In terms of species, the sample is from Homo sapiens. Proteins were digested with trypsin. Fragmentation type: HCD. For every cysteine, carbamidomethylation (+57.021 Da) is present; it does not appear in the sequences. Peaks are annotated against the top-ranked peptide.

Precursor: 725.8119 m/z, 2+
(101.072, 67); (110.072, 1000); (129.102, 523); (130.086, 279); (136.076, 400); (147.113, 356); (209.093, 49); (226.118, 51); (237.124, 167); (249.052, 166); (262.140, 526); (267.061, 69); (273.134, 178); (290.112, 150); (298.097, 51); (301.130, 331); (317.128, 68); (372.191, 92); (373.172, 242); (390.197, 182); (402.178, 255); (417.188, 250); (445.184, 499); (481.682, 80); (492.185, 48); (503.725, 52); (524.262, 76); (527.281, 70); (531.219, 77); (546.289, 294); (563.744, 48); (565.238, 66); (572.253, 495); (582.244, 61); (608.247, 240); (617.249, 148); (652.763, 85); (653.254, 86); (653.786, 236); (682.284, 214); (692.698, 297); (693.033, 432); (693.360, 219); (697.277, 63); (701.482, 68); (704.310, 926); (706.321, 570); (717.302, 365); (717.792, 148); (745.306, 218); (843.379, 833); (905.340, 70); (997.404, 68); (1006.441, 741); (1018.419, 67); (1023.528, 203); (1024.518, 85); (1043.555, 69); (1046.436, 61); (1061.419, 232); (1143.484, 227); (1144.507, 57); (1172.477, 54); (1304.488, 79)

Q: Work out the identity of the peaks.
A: y1 +K at 147.11 | y2 +D at 262.14 | y3 +Q at 390.20 | y5 +GV at 546.29 | y6 +C at 706.32 | y7 +H at 843.38 | y8 +Y at 1006.44 | y8++ at 503.73 | y9++ +H at 572.25 | y10++ +Y at 653.79 | b3 +(carb)-TYH at 445.18 | b4 +Y at 608.25 | b5 +H at 745.31 | b6 +C at 905.34 | b7++ +G at 481.68 | b8 +V at 1061.42 | b8++ at 531.22 | b10++ +QD at 652.76 | y1-H2O at 129.10 | y1-NH3 at 130.09 | y3-H2O at 372.19 | y3-NH3 at 373.17 | y9-NH3++ at 563.74 | b2-H2O at 290.11 | a3 at 417.19 | parent-NH3++ at 717.30 | int(YH-CO) at 273.13 | int(HC) at 298.10 | int(YH) at 301.13 | int(CGV) at 317.13 | imm Q at 101.07 | imm H at 110.07 | imm Y at 136.08

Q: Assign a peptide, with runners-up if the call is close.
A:
* (carb)-TYHYHCGVQDK	0.99

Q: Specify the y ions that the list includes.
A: y1, y2, y3, y5, y6, y7, y8, y9 and y10.

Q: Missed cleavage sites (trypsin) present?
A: It has none.